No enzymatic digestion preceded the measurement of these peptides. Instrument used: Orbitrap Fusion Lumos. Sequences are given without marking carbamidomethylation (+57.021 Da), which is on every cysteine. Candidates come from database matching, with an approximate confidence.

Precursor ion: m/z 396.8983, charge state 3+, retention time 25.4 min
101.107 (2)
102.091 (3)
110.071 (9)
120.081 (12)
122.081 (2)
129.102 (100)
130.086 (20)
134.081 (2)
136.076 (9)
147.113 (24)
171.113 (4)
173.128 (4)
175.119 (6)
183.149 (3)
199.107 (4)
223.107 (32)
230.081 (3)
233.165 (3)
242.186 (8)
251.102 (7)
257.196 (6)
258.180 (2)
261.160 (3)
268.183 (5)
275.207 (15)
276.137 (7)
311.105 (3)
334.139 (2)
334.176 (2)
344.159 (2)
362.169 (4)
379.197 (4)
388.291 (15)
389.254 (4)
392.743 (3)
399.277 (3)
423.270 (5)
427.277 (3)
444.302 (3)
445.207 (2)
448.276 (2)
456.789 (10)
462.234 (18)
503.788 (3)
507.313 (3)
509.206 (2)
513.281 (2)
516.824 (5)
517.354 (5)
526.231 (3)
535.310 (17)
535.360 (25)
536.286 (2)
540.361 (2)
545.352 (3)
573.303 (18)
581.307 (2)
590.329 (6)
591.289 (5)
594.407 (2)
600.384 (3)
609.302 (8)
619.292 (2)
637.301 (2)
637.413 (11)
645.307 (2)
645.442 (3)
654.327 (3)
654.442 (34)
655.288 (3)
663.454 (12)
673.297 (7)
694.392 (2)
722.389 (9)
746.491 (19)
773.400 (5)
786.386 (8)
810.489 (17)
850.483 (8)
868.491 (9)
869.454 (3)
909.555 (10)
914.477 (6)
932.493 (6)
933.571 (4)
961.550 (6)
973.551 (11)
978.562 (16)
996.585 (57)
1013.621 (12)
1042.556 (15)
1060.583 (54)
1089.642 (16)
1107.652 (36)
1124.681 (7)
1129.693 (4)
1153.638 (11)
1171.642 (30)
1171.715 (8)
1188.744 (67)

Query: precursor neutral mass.
1187.673 Da, the result of (m/z minus 1.00728) times 3.

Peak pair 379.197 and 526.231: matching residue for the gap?
Gap 147.034: methionine (M) with oxidation, residue mass 147.035.

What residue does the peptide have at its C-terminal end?
K (lysine).

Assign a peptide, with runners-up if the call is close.
KSYM(ox)KFLKK
Confidence: 99%

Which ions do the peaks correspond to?
a1 101.107, immonium F 120.081, y1-18 129.102, y1-17 130.086, immonium Y 136.076, y1 147.113, b2-17 199.107, y2-18 257.196, y2-17 258.180, y4^2+ 268.183, y2 275.207, b3-17 362.169, b3 379.197, y3 388.291, internal-KFL 389.254, b4-64 462.234, b4-17 509.206, b8-17^2+ 513.281, b4 526.231, y4 535.360, internal-M(ox)KFL 536.286, b5-64 590.329, b5-17 637.301, b5 654.327, y5 663.454, y6-64 746.491, y6 810.489, b7-64 850.483, y7-64 909.555, b7 914.477, y7 973.551, y8-64 996.585, y8 1060.583

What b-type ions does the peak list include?
b3, b4, b5 and b7.

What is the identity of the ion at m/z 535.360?
Identity of m/z 535.360: y4 - the last 4 residues (FLKK), charge 1+.